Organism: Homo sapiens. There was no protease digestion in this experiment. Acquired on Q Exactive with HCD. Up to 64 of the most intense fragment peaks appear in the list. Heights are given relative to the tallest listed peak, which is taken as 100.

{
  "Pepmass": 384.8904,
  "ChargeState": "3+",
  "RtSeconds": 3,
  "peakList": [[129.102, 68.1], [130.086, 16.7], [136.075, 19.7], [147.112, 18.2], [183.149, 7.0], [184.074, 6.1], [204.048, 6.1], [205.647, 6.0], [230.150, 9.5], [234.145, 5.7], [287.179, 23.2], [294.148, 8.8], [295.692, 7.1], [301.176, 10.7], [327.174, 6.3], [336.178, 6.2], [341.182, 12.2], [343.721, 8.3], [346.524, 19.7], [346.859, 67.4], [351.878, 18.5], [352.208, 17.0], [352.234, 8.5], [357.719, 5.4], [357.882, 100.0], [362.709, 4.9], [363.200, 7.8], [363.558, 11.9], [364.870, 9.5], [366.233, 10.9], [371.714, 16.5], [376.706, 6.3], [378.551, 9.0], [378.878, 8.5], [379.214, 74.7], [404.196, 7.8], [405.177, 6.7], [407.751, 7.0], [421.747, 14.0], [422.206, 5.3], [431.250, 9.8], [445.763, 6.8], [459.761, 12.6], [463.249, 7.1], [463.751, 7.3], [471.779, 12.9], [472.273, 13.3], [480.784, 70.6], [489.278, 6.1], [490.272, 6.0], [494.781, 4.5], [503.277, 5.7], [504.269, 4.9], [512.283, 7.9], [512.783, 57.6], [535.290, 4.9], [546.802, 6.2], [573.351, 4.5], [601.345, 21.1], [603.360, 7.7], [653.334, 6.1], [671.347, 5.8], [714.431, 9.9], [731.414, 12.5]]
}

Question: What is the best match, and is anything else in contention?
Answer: KVRAYIQM[+15.9949]K
Confidence in the match: 99%
Other possibilities: none close

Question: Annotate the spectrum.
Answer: 147.112 is y1, 294.148 is y2, 422.206 is y3, 535.290 is y4, 463.249 is y7²⁺, 512.783 is y8²⁺, 366.233 is b6²⁺, 129.102 is y1-H2O, 130.086 is y1-NH3, 230.150 is y2-CH4SO, 404.196 is y3-H2O, 405.177 is y3-NH3, 431.250 is y7-CH4SO²⁺, 480.784 is y8-CH4SO²⁺, 504.269 is y8-NH3²⁺, 601.345 is b5-NH3, 301.176 is b5-NH3²⁺, 714.431 is b6-NH3, 357.719 is b6-NH3²⁺, 421.747 is b7-NH3²⁺, 363.558 is parent-CH4SO³⁺, 379.214 is parent-NH3³⁺, 490.272 is internal VRAY, 136.075 is Imm-Y, 463.751 is y7²⁺ 13C

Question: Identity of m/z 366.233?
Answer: mz=366.233; ion=b6²⁺; description=the first 6 residues (KVRAYI), charge 2+

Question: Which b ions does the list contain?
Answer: b6.

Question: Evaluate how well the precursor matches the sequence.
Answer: Computed m/z 384.8901, giving +0.8 ppm error.

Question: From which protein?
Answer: CCR4-NOT transcription complex subunit 10 (CNOT10, Q9H9A5), residues 222 to 230.